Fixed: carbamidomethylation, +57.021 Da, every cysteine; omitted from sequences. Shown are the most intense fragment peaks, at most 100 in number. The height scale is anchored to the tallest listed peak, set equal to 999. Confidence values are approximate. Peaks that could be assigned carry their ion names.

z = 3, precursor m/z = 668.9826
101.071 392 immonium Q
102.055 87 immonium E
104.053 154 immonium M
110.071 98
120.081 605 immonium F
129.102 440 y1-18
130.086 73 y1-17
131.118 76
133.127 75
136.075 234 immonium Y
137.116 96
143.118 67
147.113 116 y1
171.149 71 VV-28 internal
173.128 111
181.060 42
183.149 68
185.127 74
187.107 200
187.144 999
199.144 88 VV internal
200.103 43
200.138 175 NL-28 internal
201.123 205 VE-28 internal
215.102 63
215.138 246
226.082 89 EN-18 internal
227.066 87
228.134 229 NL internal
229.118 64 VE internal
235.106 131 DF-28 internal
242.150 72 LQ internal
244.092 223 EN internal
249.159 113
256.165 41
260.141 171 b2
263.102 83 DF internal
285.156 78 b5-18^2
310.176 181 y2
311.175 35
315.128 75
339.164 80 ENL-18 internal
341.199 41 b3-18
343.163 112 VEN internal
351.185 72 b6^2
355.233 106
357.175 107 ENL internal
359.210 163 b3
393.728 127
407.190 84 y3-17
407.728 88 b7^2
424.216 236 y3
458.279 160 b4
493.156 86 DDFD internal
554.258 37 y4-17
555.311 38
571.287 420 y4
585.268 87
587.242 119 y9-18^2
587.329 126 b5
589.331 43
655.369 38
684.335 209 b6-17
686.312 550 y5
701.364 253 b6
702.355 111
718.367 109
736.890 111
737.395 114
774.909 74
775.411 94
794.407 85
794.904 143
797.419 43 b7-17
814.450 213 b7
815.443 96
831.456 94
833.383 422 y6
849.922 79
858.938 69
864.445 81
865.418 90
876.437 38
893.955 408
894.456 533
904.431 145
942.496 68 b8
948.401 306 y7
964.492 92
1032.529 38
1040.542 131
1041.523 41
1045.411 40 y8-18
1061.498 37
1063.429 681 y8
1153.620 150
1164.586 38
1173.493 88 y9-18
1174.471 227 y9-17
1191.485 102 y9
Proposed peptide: MKVVENLQDDFDFNYK (secure)
Modifications: none | Elemental formula: C90H133N21O29S | Theoretical neutral mass: 2003.9299 Da | Matched intensity: 60% | Bond coverage: 14 of 15 | Protein: Signal transducer and activator of transcription 3 (STAT3, P40763) | Location: 162-177 | Organism: Homo sapiens

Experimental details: Sample origin: Homo sapiens. Recorded for this sample: extract: whole proteome; method: triplex SILAC (light/medium/heavy), basic reversed-phase fractionation, Q Exactive; silac mix: light lenalidomide 1 uM, medium lenalidomide 10 uM, heavy DMSO; fraction: 06. Digestion: trypsin. Fragmented by HCD.